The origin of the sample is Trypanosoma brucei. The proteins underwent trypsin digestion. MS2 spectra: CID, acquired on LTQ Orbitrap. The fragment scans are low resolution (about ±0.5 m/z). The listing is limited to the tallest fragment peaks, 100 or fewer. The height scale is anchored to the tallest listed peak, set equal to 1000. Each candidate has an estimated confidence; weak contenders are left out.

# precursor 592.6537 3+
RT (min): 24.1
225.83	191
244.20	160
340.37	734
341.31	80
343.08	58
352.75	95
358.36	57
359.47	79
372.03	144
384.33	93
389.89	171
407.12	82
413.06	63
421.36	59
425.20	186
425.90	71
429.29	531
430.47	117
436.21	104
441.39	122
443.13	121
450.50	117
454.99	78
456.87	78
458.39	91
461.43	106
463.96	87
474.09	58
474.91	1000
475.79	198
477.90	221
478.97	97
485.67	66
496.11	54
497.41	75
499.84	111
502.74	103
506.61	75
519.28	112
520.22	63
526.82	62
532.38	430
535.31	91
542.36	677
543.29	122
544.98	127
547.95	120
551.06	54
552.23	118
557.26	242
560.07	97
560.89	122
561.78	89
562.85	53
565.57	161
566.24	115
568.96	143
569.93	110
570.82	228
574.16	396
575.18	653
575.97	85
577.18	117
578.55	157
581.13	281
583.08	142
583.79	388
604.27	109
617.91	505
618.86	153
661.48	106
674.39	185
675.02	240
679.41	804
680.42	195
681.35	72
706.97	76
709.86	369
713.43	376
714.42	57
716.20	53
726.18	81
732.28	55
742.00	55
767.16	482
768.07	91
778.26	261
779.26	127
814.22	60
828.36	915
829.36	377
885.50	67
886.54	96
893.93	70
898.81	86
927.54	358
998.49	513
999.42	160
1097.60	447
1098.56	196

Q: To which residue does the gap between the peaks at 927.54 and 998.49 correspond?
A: The gap amounts to 70.95; the matching residue is alanine (A) at residue mass 71.04.

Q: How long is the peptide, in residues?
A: Residue count: 16.

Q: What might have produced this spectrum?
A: LNRVDDDVAVHIANPK (almost certain)

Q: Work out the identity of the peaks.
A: 244.20 (y2), 340.37 (y6^2 or y3-18), 358.36 (y3), 384.33 (b3), 389.89 (y7^2), 425.20 (y8^2), 429.29 (y4), 430.47 (y4+i), 474.91 (y9^2), 499.84 (b9^2), 532.38 (y10^2), 542.36 (y5), 543.29 (y5+i), 617.91 (b11^2), 674.39 (b12^2), 679.41 (y6), 680.42 (y6+i), 709.86 (b13^2), 713.43 (b6), 714.42 (b6+i), 767.16 (b14^2), 828.36 (b7), 829.36 (b7+i), 927.54 (b8), 998.49 (b9), 999.42 (b9+i), 1097.60 (b10), 1098.56 (b10+i)

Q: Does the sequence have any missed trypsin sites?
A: 1 skipped, after R3.